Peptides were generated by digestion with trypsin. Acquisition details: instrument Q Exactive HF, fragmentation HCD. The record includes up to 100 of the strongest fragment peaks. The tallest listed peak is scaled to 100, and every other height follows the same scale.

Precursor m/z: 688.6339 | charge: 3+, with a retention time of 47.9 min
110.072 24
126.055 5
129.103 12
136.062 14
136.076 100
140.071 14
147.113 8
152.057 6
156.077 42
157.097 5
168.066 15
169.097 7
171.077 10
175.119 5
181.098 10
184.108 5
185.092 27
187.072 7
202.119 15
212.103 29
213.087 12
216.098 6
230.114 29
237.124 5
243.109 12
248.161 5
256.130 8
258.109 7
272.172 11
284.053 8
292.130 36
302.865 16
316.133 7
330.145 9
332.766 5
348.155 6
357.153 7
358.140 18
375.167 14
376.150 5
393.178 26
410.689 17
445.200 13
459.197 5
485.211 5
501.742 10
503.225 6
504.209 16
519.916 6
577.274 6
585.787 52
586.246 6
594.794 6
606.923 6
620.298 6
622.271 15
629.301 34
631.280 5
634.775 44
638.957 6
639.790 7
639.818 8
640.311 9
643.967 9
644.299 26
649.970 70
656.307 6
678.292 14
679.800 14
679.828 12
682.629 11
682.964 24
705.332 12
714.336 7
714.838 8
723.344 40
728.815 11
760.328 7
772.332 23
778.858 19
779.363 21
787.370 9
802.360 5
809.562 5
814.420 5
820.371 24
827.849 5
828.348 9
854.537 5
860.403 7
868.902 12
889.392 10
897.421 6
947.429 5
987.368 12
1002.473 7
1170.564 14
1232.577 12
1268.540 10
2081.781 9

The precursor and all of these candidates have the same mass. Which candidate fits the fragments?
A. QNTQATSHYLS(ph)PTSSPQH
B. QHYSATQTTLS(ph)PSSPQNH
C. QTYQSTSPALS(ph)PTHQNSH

Candidate C.

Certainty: very high
Ion assignments: {"136.076": "immonium Y", "585.787": "y11-H3PO4²⁺", "634.775": "y11²⁺", "156.077": "y1", "723.344": "y14-H3PO4²⁺", "292.130": "int(YQ)", "629.301": "y12-H3PO4²⁺", "230.114": "b2", "212.103": "b2-H2O", "185.092": "int(SP)", "393.178": "b3", "110.072": "immonium H", "820.371": "y7", "682.964": "parent-NH3³⁺", "772.332": "y14²⁺", "410.689": "y7²⁺", "504.209": "b4-NH3", "202.119": "a2", "622.271": "y5", "678.292": "y12²⁺", "1170.564": "y11-H3PO4", "375.167": "b3-H2O", "445.200": "y8-H3PO4²⁺", "243.109": "y2", "213.087": "b2-NH3", "868.902": "y16-H3PO4²⁺", "987.368": "y8", "679.828": "y13-H3PO4²⁺", "728.815": "y13²⁺", "682.629": "parent-H2O³⁺", "889.392": "y8-H3PO4", "501.742": "y9-H3PO4²⁺", "1268.540": "y11", "787.370": "y15-H3PO4²⁺", "828.348": "y15-NH3²⁺ 13C", "256.130": "int(SPA)", "1002.473": "y9-H3PO4", "357.153": "y3", "169.097": "int(PA)", "586.246": "y10²⁺", "503.225": "b4-H2O", "216.098": "int(QS)", "376.150": "b3-NH3", "157.097": "int(SP-CO)", "485.211": "y4", "802.360": "y7-H2O", "827.849": "y15-NH3²⁺"}